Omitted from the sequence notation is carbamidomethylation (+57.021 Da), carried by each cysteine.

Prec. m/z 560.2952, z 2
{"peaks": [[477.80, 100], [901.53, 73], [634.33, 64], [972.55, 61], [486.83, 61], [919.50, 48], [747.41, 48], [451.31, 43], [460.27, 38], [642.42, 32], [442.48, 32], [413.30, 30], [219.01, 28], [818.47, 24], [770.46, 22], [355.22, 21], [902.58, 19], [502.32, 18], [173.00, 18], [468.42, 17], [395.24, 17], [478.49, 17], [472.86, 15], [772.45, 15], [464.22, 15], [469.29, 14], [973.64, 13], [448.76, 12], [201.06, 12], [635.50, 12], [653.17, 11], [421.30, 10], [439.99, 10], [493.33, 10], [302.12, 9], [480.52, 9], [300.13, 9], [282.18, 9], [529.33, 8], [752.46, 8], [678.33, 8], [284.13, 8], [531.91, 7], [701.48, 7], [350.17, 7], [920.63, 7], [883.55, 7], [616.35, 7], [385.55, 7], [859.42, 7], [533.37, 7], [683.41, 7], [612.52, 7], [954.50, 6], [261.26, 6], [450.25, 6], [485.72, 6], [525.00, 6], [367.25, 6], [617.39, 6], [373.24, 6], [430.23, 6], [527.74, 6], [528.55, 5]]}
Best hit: SLTALRQMAE, near certain
Modifications: none | Chemical formula: C46H82N14O16S | Intensity explained: 58% | Bond coverage: 8 of 9 | Source protein: Nascent polypeptide-associated complex subunit beta (btf3, Q92371) | Species: Schizosaccharomyces pombe | Precursor neutral mass: 1118.576 Da | Order not shown by the fragments: S1-L2
Ion assignments:
219.01,y2
350.17,y3
634.33,y5
747.41,y6
818.47,y7
919.50,y8
460.27,y8(2+)
201.06,b2
302.12,b3
373.24,b4
642.42,b6
770.46,b7
901.53,b8
972.55,b9
486.83,b9(2+)
616.35,y5-18
284.13,b3-18
355.22,b4-18
752.46,b7-18
883.55,b8-18
954.50,b9-18
451.31,b8(2+) or y8-18(2+)
635.50,y5 M+1
902.58,b8 M+1
920.63,y8 M+1
973.64,b9 M+1

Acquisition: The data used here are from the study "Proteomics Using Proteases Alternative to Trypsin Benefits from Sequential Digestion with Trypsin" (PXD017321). The sample comes from Schizosaccharomyces pombe OY26. Sample conditions: strain: oy26; material: whole cell lysate; extract: in-gel digest with GluC. Proteins were proteolysed with Glu-C. MS/MS on LTQ Orbitrap Elite, fragmentation by CID. Fragment tolerance: 0.5 m/z.